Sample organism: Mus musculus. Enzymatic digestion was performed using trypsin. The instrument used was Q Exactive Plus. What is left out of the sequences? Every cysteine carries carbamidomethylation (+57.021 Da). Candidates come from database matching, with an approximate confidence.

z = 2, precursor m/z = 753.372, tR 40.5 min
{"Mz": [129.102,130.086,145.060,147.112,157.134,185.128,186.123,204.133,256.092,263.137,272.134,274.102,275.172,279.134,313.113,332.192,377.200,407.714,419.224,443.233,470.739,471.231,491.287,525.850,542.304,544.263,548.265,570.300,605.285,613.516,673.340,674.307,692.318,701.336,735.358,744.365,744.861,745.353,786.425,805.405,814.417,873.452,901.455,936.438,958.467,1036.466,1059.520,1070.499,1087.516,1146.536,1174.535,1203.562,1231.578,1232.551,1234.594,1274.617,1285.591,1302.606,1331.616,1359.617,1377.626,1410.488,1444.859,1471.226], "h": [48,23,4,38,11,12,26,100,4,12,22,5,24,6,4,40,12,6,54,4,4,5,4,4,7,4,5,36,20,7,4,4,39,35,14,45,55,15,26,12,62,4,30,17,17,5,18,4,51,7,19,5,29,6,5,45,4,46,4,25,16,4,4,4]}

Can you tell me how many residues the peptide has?
A total of 15 residues.

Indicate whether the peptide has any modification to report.
Modifications to report: none.

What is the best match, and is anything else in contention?
RDQAVMISGESGAGK
Estimated probability: 99%
Lower-ranked matches: nothing close

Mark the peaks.
129.102 is y1-H2O, 130.086 is y1-NH3, 145.060 is internal SG, 147.112 is y1, 186.123 is y2-H2O, 204.133 is y2, 256.092 is internal SGE-H2O, 272.134 is b2, 274.102 is internal SGE, 275.172 is y3, 332.192 is y4, 407.714 is b7^2, 419.224 is y5, 443.233 is a4, 470.739 is b9-H2O^2, 471.231 is b4, 542.304 is a5, 544.263 is b10^2, 548.265 is y6, 570.300 is b5, 605.285 is y7, 673.340 is a6, 674.307 is y8-H2O, 692.318 is y8, 701.336 is b6, 744.365 is parent-H2O^2, 744.861 is parent-NH3^2, 786.425 is a7, 805.405 is y9, 814.417 is b7, 873.452 is a8, 901.455 is b8, 936.438 is y10, 958.467 is b9, 1059.520 is a10, 1070.499 is b10-NH3, 1087.516 is b10, 1174.535 is b11, 1231.578 is b12, 1234.594 is y13, 1274.617 is a13, 1285.591 is b13-NH3, 1302.606 is b13, 1331.616 is y14-H2O, 1359.617 is b14